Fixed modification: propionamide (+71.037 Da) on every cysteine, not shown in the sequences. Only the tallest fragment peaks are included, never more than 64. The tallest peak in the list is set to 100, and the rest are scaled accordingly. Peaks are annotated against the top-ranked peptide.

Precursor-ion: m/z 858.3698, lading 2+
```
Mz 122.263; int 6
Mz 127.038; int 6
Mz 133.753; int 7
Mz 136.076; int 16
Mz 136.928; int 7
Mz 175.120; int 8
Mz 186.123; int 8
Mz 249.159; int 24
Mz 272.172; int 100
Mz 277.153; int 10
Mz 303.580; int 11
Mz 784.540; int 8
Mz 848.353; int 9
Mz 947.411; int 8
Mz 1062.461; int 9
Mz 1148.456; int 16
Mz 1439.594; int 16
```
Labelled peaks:
175.120	y1 +R
272.172	y2 +P
848.353	y7
1148.456	y10 +GNE
1439.594	y13 +SGF
277.153	b2 +YI
249.159	a2
136.076	imm. Y
Shortlist:
1) YISGFGNECASEDPR | 90%
Calculated mass: 1714.7257 Da
Error: -0.4 ppm
Explained intensity: 74%
Organism: Bos taurus
Observed mass: 1714.725 Da
Order taken from the database: Y1-I2, S3-F5, G6-E8, C9-D13

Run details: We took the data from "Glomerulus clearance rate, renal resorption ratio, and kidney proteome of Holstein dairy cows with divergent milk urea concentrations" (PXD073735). The sample derives from Bos taurus. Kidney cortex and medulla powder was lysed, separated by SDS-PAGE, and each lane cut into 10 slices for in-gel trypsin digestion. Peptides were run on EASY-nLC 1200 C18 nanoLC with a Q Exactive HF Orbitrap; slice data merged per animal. Experimental condition: strain: German Holstein; material: kidney cortex and medulla; medium: total mixed ration, 15% crude protein. Proteolytic enzyme: trypsin. The peptides were measured on Q Exactive HF.